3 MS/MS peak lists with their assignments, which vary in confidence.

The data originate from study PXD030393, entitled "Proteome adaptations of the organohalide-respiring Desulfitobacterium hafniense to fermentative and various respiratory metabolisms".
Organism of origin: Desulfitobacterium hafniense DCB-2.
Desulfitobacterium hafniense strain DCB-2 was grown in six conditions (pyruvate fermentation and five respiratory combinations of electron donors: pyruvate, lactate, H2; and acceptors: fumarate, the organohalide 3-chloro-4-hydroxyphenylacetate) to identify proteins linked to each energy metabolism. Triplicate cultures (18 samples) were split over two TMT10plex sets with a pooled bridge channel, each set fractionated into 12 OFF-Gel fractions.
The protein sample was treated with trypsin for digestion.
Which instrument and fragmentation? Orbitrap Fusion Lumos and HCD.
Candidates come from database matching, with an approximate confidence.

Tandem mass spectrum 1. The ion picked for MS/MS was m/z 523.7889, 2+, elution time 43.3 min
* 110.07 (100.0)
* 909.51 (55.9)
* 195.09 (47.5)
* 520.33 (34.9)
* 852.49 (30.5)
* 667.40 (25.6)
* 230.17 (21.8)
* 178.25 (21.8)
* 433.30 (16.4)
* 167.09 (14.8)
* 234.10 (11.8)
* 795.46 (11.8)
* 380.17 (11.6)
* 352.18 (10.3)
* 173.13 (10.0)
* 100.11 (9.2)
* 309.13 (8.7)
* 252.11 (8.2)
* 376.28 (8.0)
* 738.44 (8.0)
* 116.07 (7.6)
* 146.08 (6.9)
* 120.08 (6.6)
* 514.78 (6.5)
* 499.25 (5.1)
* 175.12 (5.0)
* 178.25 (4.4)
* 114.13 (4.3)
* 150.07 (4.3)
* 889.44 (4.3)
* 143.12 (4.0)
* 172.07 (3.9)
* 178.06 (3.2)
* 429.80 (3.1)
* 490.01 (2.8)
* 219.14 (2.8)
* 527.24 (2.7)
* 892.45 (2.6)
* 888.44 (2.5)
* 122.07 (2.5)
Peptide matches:
1. HGGGAFSGK(+229.16)	0.99
Bond coverage: 8 of 8
Taxon: Desulfitobacterium hafniense
What each peak is:
y1	376.28
y2	433.30
y3	520.33
y4	667.40
y5	738.44
y6	795.46
y7	852.49
y8	909.51
b2	195.09
b3	252.11
b4	309.13
b5	380.17
b6	527.24
b3-H2O	234.10
a2	167.09
a5	352.18
a6	499.25
parent-H2O++	514.78
internal GGG	172.07
Imm-H	110.07
Imm-F	120.08
tag ion	230.17

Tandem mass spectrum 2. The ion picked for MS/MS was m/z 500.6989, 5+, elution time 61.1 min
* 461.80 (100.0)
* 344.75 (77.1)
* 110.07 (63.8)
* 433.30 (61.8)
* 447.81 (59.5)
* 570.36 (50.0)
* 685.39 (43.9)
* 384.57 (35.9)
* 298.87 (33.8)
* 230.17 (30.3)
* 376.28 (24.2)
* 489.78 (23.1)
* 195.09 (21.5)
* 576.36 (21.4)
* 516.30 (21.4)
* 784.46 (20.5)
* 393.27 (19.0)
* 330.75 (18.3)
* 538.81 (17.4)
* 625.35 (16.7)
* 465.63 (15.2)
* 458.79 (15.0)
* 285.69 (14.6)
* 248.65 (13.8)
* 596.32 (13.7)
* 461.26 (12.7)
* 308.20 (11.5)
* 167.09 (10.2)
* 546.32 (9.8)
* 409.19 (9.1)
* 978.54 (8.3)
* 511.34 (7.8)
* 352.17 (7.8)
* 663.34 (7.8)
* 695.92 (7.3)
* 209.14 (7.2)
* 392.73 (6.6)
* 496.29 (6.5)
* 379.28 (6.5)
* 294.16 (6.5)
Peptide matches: unknown

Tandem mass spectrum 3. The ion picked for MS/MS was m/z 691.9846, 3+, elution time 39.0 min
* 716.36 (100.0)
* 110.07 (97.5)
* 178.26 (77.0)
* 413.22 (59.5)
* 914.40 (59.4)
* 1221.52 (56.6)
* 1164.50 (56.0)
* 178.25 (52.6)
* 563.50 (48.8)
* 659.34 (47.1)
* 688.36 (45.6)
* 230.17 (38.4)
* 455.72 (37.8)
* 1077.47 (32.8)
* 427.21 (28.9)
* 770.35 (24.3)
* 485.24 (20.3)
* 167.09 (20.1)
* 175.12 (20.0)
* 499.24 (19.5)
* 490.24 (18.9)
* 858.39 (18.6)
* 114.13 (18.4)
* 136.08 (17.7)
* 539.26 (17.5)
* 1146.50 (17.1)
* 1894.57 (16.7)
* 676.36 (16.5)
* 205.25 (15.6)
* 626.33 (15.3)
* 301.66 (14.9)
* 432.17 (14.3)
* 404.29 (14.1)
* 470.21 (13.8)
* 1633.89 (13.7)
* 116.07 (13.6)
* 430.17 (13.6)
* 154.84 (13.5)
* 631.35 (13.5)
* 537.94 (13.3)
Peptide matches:
1. (+229.16)-GSGGGGGGHGSYGSGSSSGGYR	0.90
Bond coverage: 9 of 21
Taxon: Homo sapiens
What each peak is:
y1	175.12
y5	539.26
y8	770.35
y10	914.40
y11	1077.47
y12	1164.50
y13	1221.52
b7	659.34
b8	716.36
b9++	427.21
b10++	455.72
b11++	499.24
y12-H2O	1146.50
b11-H2O++	490.24
a7	631.35
a8	688.36
Imm-H	110.07
Imm-Y	136.08
tag ion	230.17